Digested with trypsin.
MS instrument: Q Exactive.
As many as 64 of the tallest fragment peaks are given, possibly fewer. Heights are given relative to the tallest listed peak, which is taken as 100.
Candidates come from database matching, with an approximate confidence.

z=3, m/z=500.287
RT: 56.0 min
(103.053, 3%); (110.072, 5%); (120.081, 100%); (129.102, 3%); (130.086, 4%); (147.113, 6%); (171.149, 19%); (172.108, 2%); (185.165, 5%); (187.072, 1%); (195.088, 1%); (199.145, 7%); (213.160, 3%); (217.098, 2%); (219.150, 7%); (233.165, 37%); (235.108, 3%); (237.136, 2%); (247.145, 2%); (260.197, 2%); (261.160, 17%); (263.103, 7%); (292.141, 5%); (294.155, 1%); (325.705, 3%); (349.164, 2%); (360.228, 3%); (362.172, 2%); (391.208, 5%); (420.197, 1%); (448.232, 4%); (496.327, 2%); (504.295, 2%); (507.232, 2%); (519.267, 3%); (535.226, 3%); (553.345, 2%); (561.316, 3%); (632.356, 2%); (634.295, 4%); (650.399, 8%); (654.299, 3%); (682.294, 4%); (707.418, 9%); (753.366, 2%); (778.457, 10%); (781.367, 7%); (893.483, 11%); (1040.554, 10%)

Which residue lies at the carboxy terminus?
Lysine [K].

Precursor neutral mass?
1497.839 Da, obtained as 3 × (m/z − 1.00728).

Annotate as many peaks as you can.
y1+	147.113
y2+	260.197
y4+	496.327
y5+	553.345
y6+	650.399
y6++	325.705
y7+	707.418
y8+	778.457
y9+	893.483
y10+	1040.554
b2+	261.160
b3+	360.228
y1-H2O+	129.102
y1-NH3+	130.086
y11-H2O++	561.316
a2+	233.165
int VV-CO	171.149
int LV-CO	185.165
int DA	187.072
int GH	195.088
int VV	199.145
int LV	213.160
int VF-CO	219.150
int FD-CO	235.108
int HV	237.136
int VF	247.145
int FD	263.103
int PGH	292.141
int GHV	294.155
int GPGH	349.164
int VFD	362.172
int PGHV	391.208
int PGHVI	504.295
immonium H	110.072
immonium F	120.081

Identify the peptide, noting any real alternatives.
FLVVFDAGPGHVIK (0.99)

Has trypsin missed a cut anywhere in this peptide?
The peptide contains none.